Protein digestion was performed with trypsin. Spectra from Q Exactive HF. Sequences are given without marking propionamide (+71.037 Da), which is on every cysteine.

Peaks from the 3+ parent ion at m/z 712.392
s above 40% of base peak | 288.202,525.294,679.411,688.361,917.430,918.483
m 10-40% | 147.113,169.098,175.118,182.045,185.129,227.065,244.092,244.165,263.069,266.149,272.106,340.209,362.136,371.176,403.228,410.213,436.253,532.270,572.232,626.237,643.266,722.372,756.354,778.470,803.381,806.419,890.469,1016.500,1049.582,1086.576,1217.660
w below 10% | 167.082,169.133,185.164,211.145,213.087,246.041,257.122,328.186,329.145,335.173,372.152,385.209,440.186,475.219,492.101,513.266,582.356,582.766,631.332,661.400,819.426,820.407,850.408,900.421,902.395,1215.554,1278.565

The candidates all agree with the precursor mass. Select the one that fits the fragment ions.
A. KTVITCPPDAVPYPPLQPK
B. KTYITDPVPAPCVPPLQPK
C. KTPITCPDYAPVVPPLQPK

B = KTYITDPVPAPCVPPLQPK.

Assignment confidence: confident, 99%
Annotated peaks:
ion	m/z
y1	147.113
y2	244.165
internal PAP	266.149
y6²⁺	340.209
internal PCV	371.176
b7²⁺	410.213
internal PPLQ	436.253
y9²⁺	525.294
y5	582.356
y6	679.411
b6	722.372
y7	778.470
y15-H2O²⁺	806.419
b7	819.426
b8	918.483
y9	1049.582
b10	1086.576
y11	1217.660
Probable co-eluting peptide: DQQEAALVDM[Oxidation]VNDGVEDLR (3+), giving y1 175.118, b2 244.092, y2 288.202, b3 372.152, y3 403.228, y4 532.270, b5 572.232, b6 643.266, y6 688.361, b7 756.354, y8 917.430, y9 1016.500, y11 1278.565